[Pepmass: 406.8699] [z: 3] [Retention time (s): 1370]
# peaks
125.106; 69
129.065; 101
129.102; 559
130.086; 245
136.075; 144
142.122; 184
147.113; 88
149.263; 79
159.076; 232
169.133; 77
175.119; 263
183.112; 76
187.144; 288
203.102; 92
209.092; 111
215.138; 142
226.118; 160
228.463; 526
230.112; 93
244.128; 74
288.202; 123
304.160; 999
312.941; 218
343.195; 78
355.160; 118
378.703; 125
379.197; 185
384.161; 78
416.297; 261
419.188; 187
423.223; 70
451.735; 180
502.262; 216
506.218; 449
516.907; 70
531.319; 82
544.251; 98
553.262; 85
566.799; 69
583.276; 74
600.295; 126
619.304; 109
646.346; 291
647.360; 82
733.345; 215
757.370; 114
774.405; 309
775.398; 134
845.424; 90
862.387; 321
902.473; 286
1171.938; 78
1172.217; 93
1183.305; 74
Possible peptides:
1) LDKENLSDER [confident, 99%]
Chemical formula: C49H83N15O21
Intensity explained: 30%
Cleavages seen: 8 of 9
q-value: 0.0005
Protein: Regulator of nonsense transcripts 3B (UPF3B, Q9BZI7)
Location: 304-313
Species: Homo sapiens
Precursor neutral mass: 1217.588 Da
Order not fixed by the main ion series: D2-K3
Annotation:
* 175.119 = y1
* 304.160 = y2
* 419.188 = y3
* 506.218 = y4
* 544.251 = y9-H2O^2
* 553.262 = y9^2
* 583.276 = b5-NH3
* 600.295 = b5
* 619.304 = y5
* 733.345 = y6
* 862.387 = y7
Likely co-fragmented peptide: ITTGAQDDLRK (3+), giving y1 147.113, b2 215.138, y3 416.297, y4 531.319, y5 646.346, y6 774.405

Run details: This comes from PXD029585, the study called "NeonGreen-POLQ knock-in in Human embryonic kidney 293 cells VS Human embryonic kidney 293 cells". Derived from Homo sapiens. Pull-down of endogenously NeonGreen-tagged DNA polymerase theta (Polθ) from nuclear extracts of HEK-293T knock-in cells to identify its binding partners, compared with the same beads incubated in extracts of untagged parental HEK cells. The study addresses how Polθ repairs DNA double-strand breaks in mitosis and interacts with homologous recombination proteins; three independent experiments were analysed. Experimental condition: strain: HEK-293T; material: nuclear extract; extract: mNeonGreen-Trap immunoprecipitation. Proteins were proteolysed with trypsin. How were the spectra acquired? On Orbitrap Exploris 480, using HCD.